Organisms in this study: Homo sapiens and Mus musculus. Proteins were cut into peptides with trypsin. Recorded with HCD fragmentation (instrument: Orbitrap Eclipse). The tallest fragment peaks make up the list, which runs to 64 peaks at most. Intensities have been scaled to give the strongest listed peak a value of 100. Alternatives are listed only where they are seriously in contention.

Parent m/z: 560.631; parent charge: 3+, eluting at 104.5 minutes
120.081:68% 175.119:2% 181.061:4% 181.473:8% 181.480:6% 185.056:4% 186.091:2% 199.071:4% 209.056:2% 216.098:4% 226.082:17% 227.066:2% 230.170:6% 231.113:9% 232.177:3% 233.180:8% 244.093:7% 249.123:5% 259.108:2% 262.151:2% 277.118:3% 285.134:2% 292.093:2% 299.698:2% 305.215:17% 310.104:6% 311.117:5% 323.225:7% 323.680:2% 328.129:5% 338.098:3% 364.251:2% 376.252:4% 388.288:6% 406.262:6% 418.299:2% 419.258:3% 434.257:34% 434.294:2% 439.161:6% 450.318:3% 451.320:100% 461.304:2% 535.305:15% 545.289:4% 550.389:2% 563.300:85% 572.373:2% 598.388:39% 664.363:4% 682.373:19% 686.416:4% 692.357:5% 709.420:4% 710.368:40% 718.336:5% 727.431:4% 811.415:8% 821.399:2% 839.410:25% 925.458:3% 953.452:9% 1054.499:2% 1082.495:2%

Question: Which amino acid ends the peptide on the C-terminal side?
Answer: Lysine [K].

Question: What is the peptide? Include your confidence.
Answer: (+304.21)-EEFENEFK(+304.21) (0.99)

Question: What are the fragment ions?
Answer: 451.32 [y1], 598.39 [y2], 299.70 [y2++], 727.43 [y3], 434.26 [b1], 563.30 [b2], 710.37 [b3], 839.41 [b4], 953.45 [b5], 1082.50 [b6], 434.29 [y1-NH3], 709.42 [y3-H2O], 545.29 [b2-H2O], 692.36 [b3-H2O], 821.40 [b4-H2O], 406.26 [a1], 535.31 [a2], 682.37 [a3], 811.42 [a4], 925.46 [a5], 1054.50 [a6], 216.10 [int EN-CO], 226.08 [int EN-H2O], 244.09 [int EN], 249.12 [int EF-CO], 259.11 [int EF-H2O], 277.12 [int EF], 120.08 [imm(F)], 305.22 [tag ion]

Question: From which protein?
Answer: Serine/threonine-protein kinase MRCK alpha (Cdc42bpa, Q3UU96, Mus musculus), residues 755 to 762.

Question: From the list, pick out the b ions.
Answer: b1, b2, b3, b4, b5 and b6.